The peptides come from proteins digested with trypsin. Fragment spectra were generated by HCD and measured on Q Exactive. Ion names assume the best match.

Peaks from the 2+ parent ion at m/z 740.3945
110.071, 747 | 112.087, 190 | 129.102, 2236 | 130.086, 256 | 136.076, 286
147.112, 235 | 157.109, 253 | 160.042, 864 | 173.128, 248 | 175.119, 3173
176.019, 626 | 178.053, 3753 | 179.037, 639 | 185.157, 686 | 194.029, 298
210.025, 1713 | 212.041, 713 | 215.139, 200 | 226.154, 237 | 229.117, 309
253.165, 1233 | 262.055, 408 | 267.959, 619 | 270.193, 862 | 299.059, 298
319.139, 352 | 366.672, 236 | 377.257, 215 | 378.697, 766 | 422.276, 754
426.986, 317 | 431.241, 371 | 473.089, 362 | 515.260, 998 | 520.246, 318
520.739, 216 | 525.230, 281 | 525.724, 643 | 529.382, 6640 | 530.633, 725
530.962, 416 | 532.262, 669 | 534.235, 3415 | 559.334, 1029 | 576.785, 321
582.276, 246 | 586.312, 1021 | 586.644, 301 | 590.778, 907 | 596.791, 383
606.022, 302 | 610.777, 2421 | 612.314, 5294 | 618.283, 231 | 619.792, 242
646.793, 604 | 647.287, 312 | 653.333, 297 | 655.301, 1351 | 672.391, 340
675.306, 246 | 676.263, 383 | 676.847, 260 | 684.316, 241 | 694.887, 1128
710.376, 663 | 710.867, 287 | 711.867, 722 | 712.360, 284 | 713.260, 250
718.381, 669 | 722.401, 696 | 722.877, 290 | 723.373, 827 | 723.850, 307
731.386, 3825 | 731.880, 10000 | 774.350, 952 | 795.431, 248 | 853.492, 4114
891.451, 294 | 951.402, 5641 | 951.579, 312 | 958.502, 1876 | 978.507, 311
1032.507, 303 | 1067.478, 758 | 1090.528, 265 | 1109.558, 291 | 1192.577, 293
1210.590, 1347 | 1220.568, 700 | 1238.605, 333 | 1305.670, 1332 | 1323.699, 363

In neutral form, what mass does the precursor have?
The expression (m/z − 1.00728) × 2 evaluates to 1478.774 Da.

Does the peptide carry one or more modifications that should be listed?
Yes, the peptide carries carbamidomethylation on C6.

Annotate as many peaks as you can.
y1 +R 175.119 | y4 +KIL 529.382 | y8 978.507 | y9 +M 1109.558 | y10 +T 1210.590 | b2 +LR 270.193 | b8 951.402 | b10 +KI 1192.577 | b10^2+ 596.791 | b11 +L 1305.670 | b11^2+ 653.333 | y1-18 157.109 | b2-17 253.165 | parent-18^2+ 731.386 | parent-17^2+ 731.880 | immonium R-17 112.087

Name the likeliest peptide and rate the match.
LRTMSC(cam)SDKILR (98%)

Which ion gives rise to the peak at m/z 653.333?
The m/z 653.333 peak is b11^2+, meaning the first 11 residues (LRTMSCSDKIL), charge 2+.

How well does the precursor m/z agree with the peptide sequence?
The theoretical m/z is 740.3922, which gives an error of +3.2 ppm.

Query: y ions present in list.
y1, y4, y8, y9 and y10.

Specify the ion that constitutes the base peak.
m/z 731.880 is labelled parent-17^2+, which refers to the whole peptide after loss of ammonia.